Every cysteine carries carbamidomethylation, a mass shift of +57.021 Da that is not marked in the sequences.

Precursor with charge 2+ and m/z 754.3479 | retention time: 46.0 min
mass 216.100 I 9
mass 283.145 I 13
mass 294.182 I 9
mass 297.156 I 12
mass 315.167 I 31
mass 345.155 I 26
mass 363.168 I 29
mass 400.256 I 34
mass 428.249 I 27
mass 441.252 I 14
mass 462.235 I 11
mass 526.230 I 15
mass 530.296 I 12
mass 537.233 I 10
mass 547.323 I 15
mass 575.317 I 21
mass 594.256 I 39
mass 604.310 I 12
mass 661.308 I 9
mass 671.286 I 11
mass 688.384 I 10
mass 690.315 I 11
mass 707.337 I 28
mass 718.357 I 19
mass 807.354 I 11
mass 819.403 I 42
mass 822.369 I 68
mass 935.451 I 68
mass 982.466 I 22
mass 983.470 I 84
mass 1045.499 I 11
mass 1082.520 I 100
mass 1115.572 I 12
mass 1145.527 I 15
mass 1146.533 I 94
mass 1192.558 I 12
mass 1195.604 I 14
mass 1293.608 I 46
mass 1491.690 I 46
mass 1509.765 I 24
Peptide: NTFYYTNYFFK (prob. 0.99)
Molecular formula: C76H94N14O19
Intensity explained: 20%
Bonds covered: 8 of 10
Neutral mass: 1506.681 Da
Order not fixed by the main ion series: N1-T2, F10-K11
Annotated peaks:
- 294.182: y2+
- 441.252: y3+
- 604.310: y4+
- 718.357: y5+
- 819.403: y6+
- 982.466: y7+
- 1145.527: y8+
- 216.100: b2+
- 363.168: b3+
- 526.230: b4+
- 345.155: b3-H2O+
- 671.286: b5-H2O+

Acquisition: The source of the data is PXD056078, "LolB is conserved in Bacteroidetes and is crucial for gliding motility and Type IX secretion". Sample origin: Flavobacterium johnsoniae. Proteolytic enzyme: trypsin. MS/MS acquired on timsTOF Pro.